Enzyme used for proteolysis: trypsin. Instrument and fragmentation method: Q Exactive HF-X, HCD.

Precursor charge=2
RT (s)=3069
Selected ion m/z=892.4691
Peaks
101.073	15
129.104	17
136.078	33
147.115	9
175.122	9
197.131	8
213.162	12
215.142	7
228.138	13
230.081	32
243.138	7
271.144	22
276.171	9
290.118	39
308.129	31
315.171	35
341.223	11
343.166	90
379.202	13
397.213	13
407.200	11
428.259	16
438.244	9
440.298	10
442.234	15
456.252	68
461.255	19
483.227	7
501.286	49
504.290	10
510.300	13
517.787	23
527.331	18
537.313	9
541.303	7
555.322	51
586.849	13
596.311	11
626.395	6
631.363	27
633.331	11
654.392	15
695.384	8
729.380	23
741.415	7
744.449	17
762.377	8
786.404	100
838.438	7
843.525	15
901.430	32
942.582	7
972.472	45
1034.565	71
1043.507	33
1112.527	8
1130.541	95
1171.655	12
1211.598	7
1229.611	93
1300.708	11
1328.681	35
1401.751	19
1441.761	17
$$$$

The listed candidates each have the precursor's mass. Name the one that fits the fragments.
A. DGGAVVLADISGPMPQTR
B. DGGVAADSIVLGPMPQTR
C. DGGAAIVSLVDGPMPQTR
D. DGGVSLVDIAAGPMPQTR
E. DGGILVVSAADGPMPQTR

Best fit: E
The matched b and y ions number 6 for A, 6 for B, 7 for C, 6 for D and 17 for E.

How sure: secure
Interpreted peaks:
ion	m/z
y1+	175.122
y2+	276.171
y4+	501.286
y6+	729.380
y7+	786.404
y8+	901.430
y9+	972.472
y10+	1043.507
y11+	1130.541
y12+	1229.611
y13+	1328.681
y14+	1441.761
b3+	230.081
b4+	343.166
b5+	456.252
b6+	555.322
b7+	654.392
y11-H2O+	1112.527
y12-H2O+	1211.598
b5-H2O+	438.244
b6-H2O+	537.313
a4+	315.171
a5+	428.259
a7+	626.395
int(LV)	213.162
int(GGI)	228.138
int(GGIL)	341.223
Q immonium	101.073